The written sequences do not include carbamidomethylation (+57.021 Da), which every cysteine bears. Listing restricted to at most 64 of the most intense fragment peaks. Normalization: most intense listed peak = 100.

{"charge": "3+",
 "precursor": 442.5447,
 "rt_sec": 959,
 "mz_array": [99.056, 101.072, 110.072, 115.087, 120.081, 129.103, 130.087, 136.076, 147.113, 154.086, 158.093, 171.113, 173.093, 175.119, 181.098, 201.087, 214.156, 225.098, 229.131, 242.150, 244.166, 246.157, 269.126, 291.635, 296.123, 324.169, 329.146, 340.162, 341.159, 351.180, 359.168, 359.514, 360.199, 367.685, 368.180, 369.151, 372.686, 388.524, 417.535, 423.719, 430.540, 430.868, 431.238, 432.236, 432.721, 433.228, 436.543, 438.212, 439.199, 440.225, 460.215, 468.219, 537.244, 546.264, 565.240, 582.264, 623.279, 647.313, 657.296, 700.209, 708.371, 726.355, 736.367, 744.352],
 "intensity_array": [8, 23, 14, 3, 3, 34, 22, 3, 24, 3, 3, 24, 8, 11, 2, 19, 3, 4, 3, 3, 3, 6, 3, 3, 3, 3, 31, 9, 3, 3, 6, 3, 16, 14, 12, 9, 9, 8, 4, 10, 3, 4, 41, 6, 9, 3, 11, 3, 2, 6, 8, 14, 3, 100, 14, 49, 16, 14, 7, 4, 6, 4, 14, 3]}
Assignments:
y1 +R 175.119
y2 +A 246.157
y3 +N 360.199
y4 +A 431.238
y5 +D 546.264
y6 +T 647.313
y7(2+) +P 372.686
b4 369.151
b5 +V 468.219
b6 +N 582.264
b6(2+) 291.635
b7(2+) +P 340.162
y1-NH3 158.093
y2-NH3 229.131
y7-H2O 726.355
b6-NH3 565.240
b9-H2O(2+) 439.199
a4 341.159
a5 440.225
prec-H2O(3+) 436.543
int(SH) 225.098
int(SHV) 324.169
int(HVN) 351.180
int(SHVN) 438.212
immonium H 110.072
Best match: GSSHVNPTDANAR
Certainty: 0.99
PTMs: none
Formula: C52H84N20O21
Error: +0.2 ppm
Intensity explained: 49%
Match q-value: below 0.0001
Source protein: Polymeric immunoglobulin receptor (Pigr, O70570)
Position in protein: 570-582
Observed mass: 1324.612 Da
Stretches of unproven order: G1-H4

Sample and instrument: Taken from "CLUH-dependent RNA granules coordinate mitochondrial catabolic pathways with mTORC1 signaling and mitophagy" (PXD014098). Sampled organism(s): Mus musculus. The sample: material: primary hepatocytes; genotype: liver-specific Cluh knockout. Enzyme: trypsin. Fragmentation was carried out by HCD, with Q Exactive as the instrument.